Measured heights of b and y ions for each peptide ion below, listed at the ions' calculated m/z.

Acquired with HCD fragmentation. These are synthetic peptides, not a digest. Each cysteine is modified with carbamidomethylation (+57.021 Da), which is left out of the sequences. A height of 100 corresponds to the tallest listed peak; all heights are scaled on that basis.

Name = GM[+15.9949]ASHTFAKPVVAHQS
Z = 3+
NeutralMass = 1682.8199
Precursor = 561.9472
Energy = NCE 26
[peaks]
• 205.064 | 18 "b(2)"
• 234.108 | 19 "y(2)"
• 276.101 | 7 "b(3)"
• 363.133 | 2 "b(4)"
• 369.201 | 100 "y(7)²⁺"
• 371.167 | 10 "y(3)"
• 374.658 | 1 "b(7)²⁺"
• 410.176 | 1 "b(8)²⁺"
• 433.248 | 5 "y(8)²⁺"
• 442.204 | 6 "y(4)"
• 468.767 | 2 "y(9)²⁺"
• 474.224 | 14 "b(9)²⁺"
• 500.192 | 6 "b(5)"
• 522.750 | 7 "b(10)²⁺"
• 541.273 | 26 "y(5)"
• 572.284 | 7 "b(11)²⁺"
• 592.825 | 9 "y(11)²⁺"
• 601.240 | 7 "b(6)"
• 621.819 | 4 "b(12)²⁺"
• 640.341 | 10 "y(6)"
• 657.337 | 7 "b(13)²⁺"
• 661.354 | 14 "y(12)²⁺"
• 704.870 | 22 "y(13)²⁺"
• 725.867 | 64 "b(14)²⁺"
• 737.394 | 85 "y(7)"
• 740.389 | 62 "y(14)²⁺"
• 748.308 | 11 "b(7)"
• 819.345 | 57 "b(8)"
• 865.489 | 1 "y(8)"
• 936.526 | 1 "y(9)"
• 947.440 | 34 "b(9)"
• 1083.595 | 1 "y(10)"

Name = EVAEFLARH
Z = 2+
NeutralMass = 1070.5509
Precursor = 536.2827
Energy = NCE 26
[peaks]
• 156.077 | 45 "y(1)"
• 229.118 | 47 "b(2)"
• 248.653 | 1 "y(4)²⁺"
• 300.155 | 17 "b(3)"
• 312.178 | 15 "y(2)"
• 322.187 | 10 "y(5)²⁺"
• 383.215 | 48 "y(3)"
• 386.709 | 11 "y(6)²⁺"
• 422.227 | 78 "y(7)²⁺"
• 429.198 | 14 "b(4)"
• 458.748 | 1 "b(8)²⁺"
• 471.761 | 18 "y(8)²⁺"
• 496.299 | 57 "y(4)"
• 576.266 | 6 "b(5)"
• 643.367 | 82 "y(5)"
• 689.350 | 3 "b(6)"
• 760.388 | 1 "b(7)"
• 772.410 | 44 "y(6)"
• 843.447 | 100 "y(7)"
• 916.489 | 25 "b(8)"
• 942.516 | 1 "y(8)"

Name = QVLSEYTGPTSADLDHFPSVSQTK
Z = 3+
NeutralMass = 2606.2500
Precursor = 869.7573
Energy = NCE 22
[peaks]
• 147.113 | 2 "y(1)"
• 228.134 | 28 "b(2)"
• 248.160 | 3 "y(2)"
• 341.218 | 31 "b(3)"
• 428.250 | 14 "b(4)"
• 463.251 | 4 "y(4)"
• 515.769 | 5 "y(9)²⁺"
• 557.293 | 21 "b(5)"
• 629.825 | 5 "y(11)²⁺"
• 649.352 | 1 "y(6)"
• 687.338 | 3 "y(12)²⁺"
• 720.356 | 19 "b(6)"
• 722.857 | 3 "y(13)²⁺"
• 746.404 | 19 "y(7)"
• 766.373 | 4 "y(14)²⁺"
• 816.897 | 1 "y(15)²⁺"
• 821.404 | 18 "b(7)"
• 857.900 | 4 "b(16)²⁺"
• 865.423 | 41 "y(16)²⁺"
• 878.425 | 6 "b(8)"
• 893.934 | 100 "y(17)²⁺"
• 931.434 | 8 "b(17)²⁺"
• 944.458 | 80 "y(18)²⁺"
• 1025.990 | 64 "y(19)²⁺"
• 1030.532 | 2 "y(9)"
• 1090.511 | 32 "y(20)²⁺"
• 1116.526 | 2 "b(21)²⁺"
• 1134.027 | 72 "y(21)²⁺"
• 1145.559 | 2 "y(10)"
• 1190.569 | 3 "y(22)²⁺"

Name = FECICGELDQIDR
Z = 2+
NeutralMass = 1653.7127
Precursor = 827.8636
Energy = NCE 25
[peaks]
• 175.119 | 9 "y(1)"
• 277.118 | 19 "b(2)"
• 290.146 | 12 "y(2)"
• 403.230 | 7 "y(3)"
• 437.149 | 57 "b(3)"
• 531.289 | 13 "y(4)"
• 550.233 | 12 "b(4)"
• 553.251 | 3 "y(9)²⁺"
• 609.793 | 3 "y(10)²⁺"
• 646.315 | 20 "y(5)"
• 689.808 | 38 "y(11)²⁺"
• 710.264 | 7 "b(5)"
• 754.329 | 4 "y(12)²⁺"
• 759.400 | 22 "y(6)"
• 767.285 | 1 "b(6)"
• 888.442 | 9 "y(7)"
• 896.328 | 5 "b(7)"
• 945.464 | 56 "y(8)"
• 1009.412 | 3 "b(8)"
• 1105.494 | 100 "y(9)"
• 1124.439 | 3 "b(9)"
• 1218.578 | 31 "y(10)"
• 1252.497 | 2 "b(10)"
• 1365.581 | 2 "b(11)"
• 1378.609 | 20 "y(11)"
• 1480.608 | 1 "b(12)"
• 1507.652 | 1 "y(12)"

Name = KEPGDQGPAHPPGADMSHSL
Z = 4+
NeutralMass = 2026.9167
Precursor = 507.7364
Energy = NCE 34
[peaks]
• 110.071 | 100 "immonium H"
• 132.102 | 14 "y(1)"
• 219.134 | 10 "y(2)"
• 258.145 | 15 "b(2)"
• 264.127 | 9 "b(5)²⁺"
• 287.636 | 3 "y(5)²⁺"
• 328.156 | 7 "b(6)²⁺"
• 355.198 | 5 "b(3)"
• 356.193 | 19 "y(3)"
• 356.667 | 10 "b(7)²⁺"
• 372.181 | 6 "b(11)³⁺"
• 412.219 | 26 "b(4)"
• 439.540 | 12 "y(13)³⁺"
• 443.225 | 24 "y(4)"
• 447.218 | 2 "b(14)³⁺"
• 457.705 | 5 "y(9)²⁺"
• 458.547 | 1 "y(14)³⁺"
• 501.233 | 2 "y(15)³⁺"
• 506.232 | 35 "y(10)²⁺"
• 509.241 | 7 "b(10)²⁺"
• 527.246 | 53 "b(5)"
• 574.265 | 17 "y(5)"
• 574.761 | 10 "y(11)²⁺"
• 606.294 | 1 "b(12)²⁺"
• 610.280 | 5 "y(12)²⁺"
• 634.805 | 4 "b(13)²⁺"
• 655.305 | 4 "b(6)"
• 658.806 | 23 "y(13)²⁺"
• 670.323 | 3 "b(14)²⁺"
• 687.317 | 21 "y(14)²⁺"
• 689.292 | 13 "y(6)"
• 712.326 | 4 "b(7)"
• 727.837 | 2 "b(15)²⁺"
• 760.329 | 4 "y(7)"
• 817.351 | 6 "y(8)"
• 914.404 | 11 "y(9)"
• 1011.456 | 41 "y(10)"
• 1017.475 | 1 "b(10)"

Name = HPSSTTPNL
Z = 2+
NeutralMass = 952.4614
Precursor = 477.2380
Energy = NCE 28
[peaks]
• 132.102 | 33 "y(1)"
• 235.119 | 37 "b(2)"
• 343.198 | 57 "y(3)"
• 611.278 | 100 "b(6)"
• 822.374 | 50 "b(8)"

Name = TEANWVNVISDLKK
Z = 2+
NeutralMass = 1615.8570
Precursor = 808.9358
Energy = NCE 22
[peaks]
• 147.113 | 12 "y(1)"
• 231.098 | 29 "b(2)"
• 275.208 | 10 "y(2)"
• 302.135 | 18 "b(3)"
• 388.292 | 14 "y(3)"
• 416.178 | 19 "b(4)"
• 503.319 | 6 "y(4)"
• 590.351 | 25 "y(5)"
• 601.351 | 5 "y(10)²⁺"
• 602.257 | 32 "b(5)"
• 658.372 | 26 "y(11)²⁺"
• 693.891 | 100 "y(12)²⁺"
• 701.325 | 21 "b(6)"
• 703.435 | 28 "y(6)"
• 735.883 | 3 "b(13)²⁺"
• 758.412 | 7 "y(13)²⁺"
• 802.503 | 6 "y(7)"
• 815.368 | 5 "b(7)"
• 914.437 | 13 "b(8)"
• 916.546 | 75 "y(8)"
• 1015.615 | 65 "y(9)"
• 1027.521 | 10 "b(9)"
• 1201.694 | 31 "y(10)"
• 1229.580 | 9 "b(11)"
• 1315.737 | 17 "y(11)"
• 1342.664 | 6 "b(12)"
• 1386.774 | 17 "y(12)"
• 1470.759 | 3 "b(13)"

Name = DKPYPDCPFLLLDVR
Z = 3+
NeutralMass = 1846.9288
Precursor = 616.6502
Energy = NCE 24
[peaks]
• 175.119 | 5 "y(1)"
• 244.129 | 12 "b(2)"
• 251.653 | 1 "y(4)²⁺"
• 274.187 | 46 "y(2)"
• 308.195 | 6 "y(5)²⁺"
• 341.182 | 1 "b(3)"
• 358.666 | 3 "b(6)²⁺"
• 364.737 | 2 "y(6)²⁺"
• 389.214 | 25 "y(3)"
• 438.681 | 11 "b(7)²⁺"
• 486.797 | 33 "y(8)²⁺"
• 487.208 | 8 "b(8)²⁺"
• 502.298 | 61 "y(4)"
• 504.245 | 14 "b(4)"
• 560.742 | 22 "b(9)²⁺"
• 566.813 | 5 "y(9)²⁺"
• 601.298 | 1 "b(5)"
• 615.382 | 100 "y(5)"
• 617.284 | 11 "b(10)²⁺"
• 672.853 | 11 "y(11)²⁺"
• 673.826 | 7 "b(11)²⁺"
• 716.325 | 10 "b(6)"
• 728.466 | 57 "y(6)"
• 754.384 | 2 "y(12)²⁺"
• 787.882 | 1 "b(13)²⁺"
• 802.911 | 10 "y(13)²⁺"
• 875.535 | 13 "y(7)"
• 876.356 | 36 "b(7)"
• 972.588 | 28 "y(8)"
• 1120.477 | 26 "b(9)"
• 1233.561 | 16 "b(10)"
• 1344.698 | 1 "y(11)"
• 1346.645 | 3 "b(11)"

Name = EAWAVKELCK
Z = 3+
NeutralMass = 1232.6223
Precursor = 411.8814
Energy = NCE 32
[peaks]
• 147.113 | 36 "y(1)"
• 201.087 | 4 "b(2)"
• 307.143 | 65 "y(2)"
• 339.186 | 75 "y(5)²⁺"
• 387.166 | 1 "b(3)"
• 388.720 | 43 "y(6)²⁺"
• 420.228 | 49 "y(3)"
• 424.239 | 92 "y(7)²⁺"
• 517.279 | 22 "y(8)²⁺"
• 549.270 | 83 "y(4)"
• 552.797 | 3 "y(9)²⁺"
• 677.365 | 100 "y(5)"
• 685.367 | 1 "b(6)"
• 776.433 | 24 "y(6)"
• 847.471 | 21 "y(7)"

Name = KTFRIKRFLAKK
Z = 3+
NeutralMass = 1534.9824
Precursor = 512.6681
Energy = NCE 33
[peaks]
• 147.113 | 36 "y(1)"
• 275.208 | 3 "y(2)"
• 595.880 | 5 "b(9)²⁺"
• 631.398 | 22 "b(10)²⁺"
• 653.927 | 8 "y(10)²⁺"
• 695.446 | 100 "b(11)²⁺"
• 704.451 | 57 "y(11)²⁺"

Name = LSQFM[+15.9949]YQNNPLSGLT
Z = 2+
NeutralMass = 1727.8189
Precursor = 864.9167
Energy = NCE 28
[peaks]
• 120.066 | 8 "y(1)"
• 201.123 | 4 "b(2)"
• 233.150 | 18 "y(2)"
• 290.171 | 4 "y(3)"
• 329.182 | 13 "b(3)"
• 377.203 | 16 "y(4)"
• 476.250 | 14 "b(4)"
• 490.287 | 2 "y(5)"
• 587.340 | 61 "y(6)"
• 623.286 | 36 "b(5)"
• 701.383 | 8 "y(7)"
• 786.349 | 20 "b(6)"
• 914.408 | 23 "b(7)"
• 943.484 | 5 "y(9)"
• 1028.451 | 16 "b(8)"
• 1106.548 | 5 "y(10)"
• 1142.494 | 100 "b(9)"
• 1239.546 | 3 "b(10)"
• 1253.583 | 2 "y(11)"
• 1352.630 | 10 "b(11)"
• 1439.662 | 4 "b(12)"
• 1496.684 | 10 "b(13)"

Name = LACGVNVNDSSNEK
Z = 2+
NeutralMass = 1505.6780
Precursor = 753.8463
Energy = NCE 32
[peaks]
• 147.113 | 13 "y(1)"
• 185.128 | 18 "b(2)"
• 276.155 | 4 "y(2)"
• 345.159 | 29 "b(3)"
• 390.198 | 9 "y(3)"
• 402.181 | 19 "b(4)"
• 477.230 | 16 "y(4)"
• 501.249 | 12 "b(5)"
• 564.262 | 40 "y(5)"
• 615.292 | 6 "b(6)"
• 661.786 | 25 "y(12)²⁺"
• 679.289 | 22 "y(6)"
• 697.304 | 5 "y(13)²⁺"
• 793.332 | 74 "y(7)"
• 892.401 | 39 "y(8)"
• 1006.444 | 100 "y(9)"
• 1105.512 | 17 "y(10)"
• 1162.533 | 52 "y(11)"
• 1322.564 | 16 "y(12)"

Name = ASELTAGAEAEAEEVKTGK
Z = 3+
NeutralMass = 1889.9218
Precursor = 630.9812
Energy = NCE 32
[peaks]
• 147.113 | 20 "y(1)"
• 159.076 | 48 "b(2)"
• 204.134 | 25 "y(2)"
• 288.119 | 68 "b(3)"
• 305.182 | 48 "y(3)"
• 395.719 | 4 "y(7)²⁺"
• 401.203 | 17 "b(4)"
• 431.237 | 11 "y(8)²⁺"
• 433.277 | 49 "y(4)"
• 495.759 | 5 "y(9)²⁺"
• 502.251 | 13 "b(5)"
• 531.277 | 14 "y(10)²⁺"
• 532.345 | 31 "y(5)"
• 573.288 | 3 "b(6)"
• 595.799 | 17 "y(11)²⁺"
• 631.317 | 73 "y(12)²⁺"
• 659.828 | 100 "y(13)²⁺"
• 661.388 | 34 "y(6)"
• 695.346 | 89 "y(14)²⁺"
• 745.870 | 97 "y(15)²⁺"
• 790.430 | 41 "y(7)"
• 802.412 | 35 "y(16)²⁺"
• 830.389 | 3 "b(9)"
• 861.468 | 71 "y(8)"
• 866.934 | 10 "y(17)²⁺"
• 901.426 | 4 "b(10)"
• 910.450 | 5 "y(18)²⁺"
• 990.510 | 46 "y(9)"
• 1061.547 | 54 "y(10)"
• 1190.590 | 26 "y(11)"
• 1261.627 | 6 "y(12)"
• 1318.649 | 24 "y(13)"
• 1389.686 | 11 "y(14)"